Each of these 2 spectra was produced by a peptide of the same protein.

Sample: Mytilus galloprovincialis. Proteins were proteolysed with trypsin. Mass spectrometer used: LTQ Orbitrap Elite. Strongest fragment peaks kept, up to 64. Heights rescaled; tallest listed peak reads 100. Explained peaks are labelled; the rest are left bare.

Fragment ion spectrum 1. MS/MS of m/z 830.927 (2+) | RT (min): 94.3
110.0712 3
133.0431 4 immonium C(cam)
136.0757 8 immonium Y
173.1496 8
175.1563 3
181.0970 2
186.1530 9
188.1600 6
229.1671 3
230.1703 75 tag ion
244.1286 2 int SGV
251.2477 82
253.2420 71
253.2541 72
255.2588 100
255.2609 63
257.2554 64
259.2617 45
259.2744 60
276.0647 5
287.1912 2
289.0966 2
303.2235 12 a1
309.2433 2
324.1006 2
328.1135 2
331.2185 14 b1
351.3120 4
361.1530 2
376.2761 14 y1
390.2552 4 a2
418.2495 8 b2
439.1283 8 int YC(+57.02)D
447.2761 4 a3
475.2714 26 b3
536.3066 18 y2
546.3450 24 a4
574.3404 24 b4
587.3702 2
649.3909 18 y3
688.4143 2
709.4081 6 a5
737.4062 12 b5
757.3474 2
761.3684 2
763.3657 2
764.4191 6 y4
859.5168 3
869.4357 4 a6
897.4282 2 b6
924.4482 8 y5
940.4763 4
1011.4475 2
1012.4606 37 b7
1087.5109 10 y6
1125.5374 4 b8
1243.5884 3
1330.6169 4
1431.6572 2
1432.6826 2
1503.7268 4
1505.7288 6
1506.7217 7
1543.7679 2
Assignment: (+229.16)-TSGVYC(+57.02)DIC(+57.02)K(+229.16) - 0.99

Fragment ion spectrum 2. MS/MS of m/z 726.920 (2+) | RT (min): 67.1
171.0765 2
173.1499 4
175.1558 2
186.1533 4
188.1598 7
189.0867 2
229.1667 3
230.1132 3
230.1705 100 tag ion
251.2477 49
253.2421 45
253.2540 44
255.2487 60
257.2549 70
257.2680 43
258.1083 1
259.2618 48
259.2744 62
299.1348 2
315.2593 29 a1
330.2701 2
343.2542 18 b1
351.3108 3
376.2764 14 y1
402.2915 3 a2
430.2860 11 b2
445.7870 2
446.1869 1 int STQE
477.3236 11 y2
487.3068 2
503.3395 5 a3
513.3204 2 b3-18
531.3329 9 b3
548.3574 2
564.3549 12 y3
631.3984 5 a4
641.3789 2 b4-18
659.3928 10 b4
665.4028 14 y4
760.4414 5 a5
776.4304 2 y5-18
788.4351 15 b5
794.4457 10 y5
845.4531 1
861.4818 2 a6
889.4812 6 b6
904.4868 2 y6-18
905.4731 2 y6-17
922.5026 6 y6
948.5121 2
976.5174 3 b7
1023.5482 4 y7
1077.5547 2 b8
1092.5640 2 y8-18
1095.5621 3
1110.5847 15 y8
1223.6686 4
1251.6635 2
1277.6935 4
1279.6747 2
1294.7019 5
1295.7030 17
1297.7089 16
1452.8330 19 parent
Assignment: (+229.16)-ISTQETSTK(+229.16) - 0.99

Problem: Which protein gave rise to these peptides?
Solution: Saposin (MGAL_10B011361, A0A8B6D0W8).

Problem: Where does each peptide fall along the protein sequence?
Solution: ISTQETSTK (152-160), TSGVYCDICK (385-394).

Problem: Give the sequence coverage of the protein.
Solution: covered=19; length=808 residues; coverage=2%